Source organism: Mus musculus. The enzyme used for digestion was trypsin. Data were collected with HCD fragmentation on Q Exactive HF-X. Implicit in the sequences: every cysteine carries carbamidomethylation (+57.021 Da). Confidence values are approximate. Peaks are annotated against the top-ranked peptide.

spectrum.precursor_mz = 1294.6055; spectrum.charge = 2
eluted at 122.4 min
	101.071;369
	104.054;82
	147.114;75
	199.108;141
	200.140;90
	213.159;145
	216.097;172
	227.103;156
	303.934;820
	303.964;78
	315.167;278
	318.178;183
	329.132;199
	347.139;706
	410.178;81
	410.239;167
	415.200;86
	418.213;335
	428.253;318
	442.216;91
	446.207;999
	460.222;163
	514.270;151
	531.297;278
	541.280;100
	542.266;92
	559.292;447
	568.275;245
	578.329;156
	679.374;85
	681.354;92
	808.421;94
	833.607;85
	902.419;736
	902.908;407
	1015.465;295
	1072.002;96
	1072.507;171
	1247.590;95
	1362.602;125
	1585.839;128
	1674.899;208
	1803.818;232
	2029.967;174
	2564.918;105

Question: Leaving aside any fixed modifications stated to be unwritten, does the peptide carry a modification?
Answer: None to report.

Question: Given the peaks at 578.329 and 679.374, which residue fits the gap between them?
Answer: Subtraction gives 101.045, which matches the residue mass of threonine (T) (101.048).

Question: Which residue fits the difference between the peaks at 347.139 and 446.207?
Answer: The two peaks differ by 99.068; this matches valine (V), residue mass 99.068.

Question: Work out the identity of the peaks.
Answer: 446.207 [b4]; 902.419 [y15^2]; 347.139 [b3]; 559.292 [b5]; 101.071 [imm(Q)]; 418.213 [a4]; 428.253 [SQVL internal]; 1015.465 [y17^2]; 315.167 [SQV internal]; 531.297 [a5]; 1803.818 [y15]; 329.132 [b3-H2O]; 318.178 [y3]; 216.097 [SQ internal]; 1072.507 [y18^2 M+1]; 227.103 [PE internal]; 578.329 [y5]; 213.159 [VL internal]; 199.108 [PE-CO internal]; 1362.602 [y11]; 541.280 [b5-H2O]; 1072.002 [y18^2]; 1247.590 [y10]; 808.421 [y7]; 542.266 [b5-NH3]; 679.374 [y6]; 104.054 [imm(M)]; 147.114 [y1]

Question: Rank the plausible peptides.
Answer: MSQVLPEPGTWDEYFETFINGK, almost certain

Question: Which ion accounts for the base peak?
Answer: The ion b4 gives the peak at m/z 446.207; it corresponds to the first 4 residues (MSQV), charge 1+.

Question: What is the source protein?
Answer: Sulfotransferase 1C2 (Sult1c2, Q9D939), residues 146 to 167.

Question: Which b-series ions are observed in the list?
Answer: b3, b4 and b5.